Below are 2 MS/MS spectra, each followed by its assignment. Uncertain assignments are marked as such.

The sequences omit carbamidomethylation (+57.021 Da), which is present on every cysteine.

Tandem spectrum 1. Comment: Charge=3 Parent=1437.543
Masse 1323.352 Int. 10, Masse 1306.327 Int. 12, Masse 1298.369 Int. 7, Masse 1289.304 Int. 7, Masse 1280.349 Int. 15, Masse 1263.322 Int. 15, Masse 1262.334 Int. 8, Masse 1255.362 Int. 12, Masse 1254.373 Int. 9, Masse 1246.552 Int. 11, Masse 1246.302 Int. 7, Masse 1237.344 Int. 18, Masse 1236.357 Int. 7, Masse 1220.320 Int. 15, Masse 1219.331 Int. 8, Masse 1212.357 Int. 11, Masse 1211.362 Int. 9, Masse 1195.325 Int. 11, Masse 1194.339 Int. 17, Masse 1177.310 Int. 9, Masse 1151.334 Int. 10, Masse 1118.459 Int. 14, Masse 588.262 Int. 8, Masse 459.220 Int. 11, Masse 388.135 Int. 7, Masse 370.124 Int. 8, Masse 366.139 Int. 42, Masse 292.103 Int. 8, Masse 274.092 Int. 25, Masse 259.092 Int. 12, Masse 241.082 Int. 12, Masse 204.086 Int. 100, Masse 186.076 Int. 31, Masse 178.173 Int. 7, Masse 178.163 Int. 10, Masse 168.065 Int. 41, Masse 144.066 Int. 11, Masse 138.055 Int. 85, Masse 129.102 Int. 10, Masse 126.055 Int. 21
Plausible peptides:
  EEEEEGEKEEEEEGQEEEEEEDEGVKSDQAEEGGS[+79.9663]EK selected as M+2, probability 0.45
  EEEEEGEKEEEEEGQ[+0.9840]EEEEEEDEGVKSDQAEEGGS[+79.9663]EK selected as M+1, probability 0.15
What each peak is for the first candidate: y1-H2O (129.102), b2-H2O (241.082), b2 (259.092), b3-H2O (370.124), b3 (388.135), y5-H3PO4 (459.220), y6-H3PO4 (588.262), y11-H3PO4 (1118.459), y12-H3PO4 (1246.552)

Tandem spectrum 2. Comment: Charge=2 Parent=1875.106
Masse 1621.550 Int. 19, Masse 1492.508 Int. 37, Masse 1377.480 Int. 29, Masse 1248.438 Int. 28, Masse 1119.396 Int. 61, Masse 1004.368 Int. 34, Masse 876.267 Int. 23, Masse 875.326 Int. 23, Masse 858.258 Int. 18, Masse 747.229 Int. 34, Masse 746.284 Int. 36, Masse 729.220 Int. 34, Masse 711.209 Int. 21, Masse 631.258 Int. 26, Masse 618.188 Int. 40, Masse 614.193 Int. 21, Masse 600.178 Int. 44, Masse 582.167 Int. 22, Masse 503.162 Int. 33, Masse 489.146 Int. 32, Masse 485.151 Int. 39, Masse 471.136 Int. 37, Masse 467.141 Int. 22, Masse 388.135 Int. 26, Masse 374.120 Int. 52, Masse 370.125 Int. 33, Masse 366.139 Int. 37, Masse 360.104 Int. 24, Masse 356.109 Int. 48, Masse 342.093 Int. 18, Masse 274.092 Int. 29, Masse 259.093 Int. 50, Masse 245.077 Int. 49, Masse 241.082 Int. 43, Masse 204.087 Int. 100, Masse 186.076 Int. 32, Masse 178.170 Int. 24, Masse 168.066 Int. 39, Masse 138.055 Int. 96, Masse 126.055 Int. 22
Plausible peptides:
  KEEEDDEEDEEDEEEEEEEEDEDEEEDDDD, probability 0.90
Modified residues: none; Monoisotopic mass: 3748.1842 Da; Protein: High mobility group protein B1 (Hmgb1, P63158); Cleavage: one end was not made by the enzyme
What each peak is: int. EDD-H2O (342.093), int. EED-H2O (356.109), int. EDD (360.104), int. EEE-H2O (370.125), int. EED (374.120), int. EEE (388.135), int. EEDD (489.146), int. EEED (503.162), b5 (631.258), b6 (746.284), b7 (875.326), b8 (1004.368), b9 (1119.396), b10 (1248.438), b11 (1377.480), b12 (1492.508), b13 (1621.550)

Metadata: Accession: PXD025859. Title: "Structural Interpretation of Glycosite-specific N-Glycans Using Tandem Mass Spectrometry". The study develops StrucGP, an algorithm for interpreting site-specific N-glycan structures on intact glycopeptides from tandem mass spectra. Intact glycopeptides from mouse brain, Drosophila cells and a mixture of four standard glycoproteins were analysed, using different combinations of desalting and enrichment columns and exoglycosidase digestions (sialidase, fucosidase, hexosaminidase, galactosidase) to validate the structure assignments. Sample conditions: organism: Mus musculus; material: brain; treatment: untreated; extract: C18 desalting, MAX then HILIC glycopeptide enrichment. The proteins underwent trypsin digestion. Run on Orbitrap Fusion Lumos, fragmented with HCD.